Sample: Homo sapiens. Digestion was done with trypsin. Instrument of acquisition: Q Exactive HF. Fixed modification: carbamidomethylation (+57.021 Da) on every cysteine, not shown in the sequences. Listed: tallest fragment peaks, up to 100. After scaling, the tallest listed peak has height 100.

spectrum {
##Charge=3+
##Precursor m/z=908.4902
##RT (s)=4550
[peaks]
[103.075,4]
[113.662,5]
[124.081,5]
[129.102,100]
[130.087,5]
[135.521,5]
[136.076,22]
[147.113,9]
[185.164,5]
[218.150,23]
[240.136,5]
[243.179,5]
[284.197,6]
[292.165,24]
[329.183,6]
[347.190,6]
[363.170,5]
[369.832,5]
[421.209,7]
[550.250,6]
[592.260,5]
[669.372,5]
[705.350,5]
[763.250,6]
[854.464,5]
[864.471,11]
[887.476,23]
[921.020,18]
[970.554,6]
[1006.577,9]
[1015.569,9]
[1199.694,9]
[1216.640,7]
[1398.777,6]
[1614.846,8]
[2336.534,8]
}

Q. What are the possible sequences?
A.
- YKEEYAVLISEAQAIKADLAAVEAK [very strong]

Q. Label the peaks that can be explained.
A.
ion	m/z
y1	147.113
y2	218.150
y3	347.190
y9	887.476
y10	1015.569
y12	1199.694
y14	1398.777
y16	1614.846
y17^2	864.471
y18^2	921.020
y19^2	970.554
y23^2	1216.640
b2	292.165
b3	421.209
b4	550.250
y1-H2O	129.102
y1-NH3	130.087
y3-H2O	329.183
internal AVL	284.197
Y immonium	136.076

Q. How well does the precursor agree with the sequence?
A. The mass error is +2.1 ppm, as the calculated m/z is 908.4882.

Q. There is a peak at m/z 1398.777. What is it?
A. At m/z 1398.777: y14, corresponding to the last 14 residues (AQAIKADLAAVEAK), charge 1+.